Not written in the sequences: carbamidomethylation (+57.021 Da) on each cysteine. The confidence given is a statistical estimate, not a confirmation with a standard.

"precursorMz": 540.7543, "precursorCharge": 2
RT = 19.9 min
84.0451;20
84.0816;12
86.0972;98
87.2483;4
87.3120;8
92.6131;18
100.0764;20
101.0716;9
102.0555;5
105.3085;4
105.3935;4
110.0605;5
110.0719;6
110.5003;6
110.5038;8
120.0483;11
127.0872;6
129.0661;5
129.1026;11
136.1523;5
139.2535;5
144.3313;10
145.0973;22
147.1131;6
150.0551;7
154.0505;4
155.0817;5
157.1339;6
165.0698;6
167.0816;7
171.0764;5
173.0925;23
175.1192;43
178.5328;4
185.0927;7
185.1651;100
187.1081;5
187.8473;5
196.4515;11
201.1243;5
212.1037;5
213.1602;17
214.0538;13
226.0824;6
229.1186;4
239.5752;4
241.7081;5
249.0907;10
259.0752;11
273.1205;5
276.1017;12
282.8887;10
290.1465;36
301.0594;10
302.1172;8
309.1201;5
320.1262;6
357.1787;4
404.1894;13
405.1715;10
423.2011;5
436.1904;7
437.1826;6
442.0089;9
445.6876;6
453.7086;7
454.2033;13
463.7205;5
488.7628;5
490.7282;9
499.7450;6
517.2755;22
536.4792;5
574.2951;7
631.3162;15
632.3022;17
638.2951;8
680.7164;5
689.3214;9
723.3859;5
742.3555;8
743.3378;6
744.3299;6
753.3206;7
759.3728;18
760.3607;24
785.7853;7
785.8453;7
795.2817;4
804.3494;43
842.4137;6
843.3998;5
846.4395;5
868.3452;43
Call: VIDDTNM[Oxidation]TR
Chance of being right: 99%
Mods: oxidation on M7 | Chemical formula: C42H73N13O18S | Calculated monoisotopic mass: 1079.4917 Da
Identified fragments:
mz,ion
86.0972,immonium L/I
175.1192,y1
185.1651,a2
213.1602,b2
423.2011,y3
574.2951,y5-CH4SO
638.2951,y5
689.3214,y6-CH4SO
753.3206,y6
804.3494,y7-CH4SO
868.3452,y7

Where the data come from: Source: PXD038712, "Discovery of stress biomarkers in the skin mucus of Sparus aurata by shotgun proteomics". The sample was sourced from Sparus aurata. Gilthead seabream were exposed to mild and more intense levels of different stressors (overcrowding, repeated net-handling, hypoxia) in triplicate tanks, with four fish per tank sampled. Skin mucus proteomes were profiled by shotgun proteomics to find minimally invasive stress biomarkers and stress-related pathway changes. Experimental condition: material: skin mucus; treatment: hypoxia. Proteolysis: trypsin. Acquired on Q Exactive.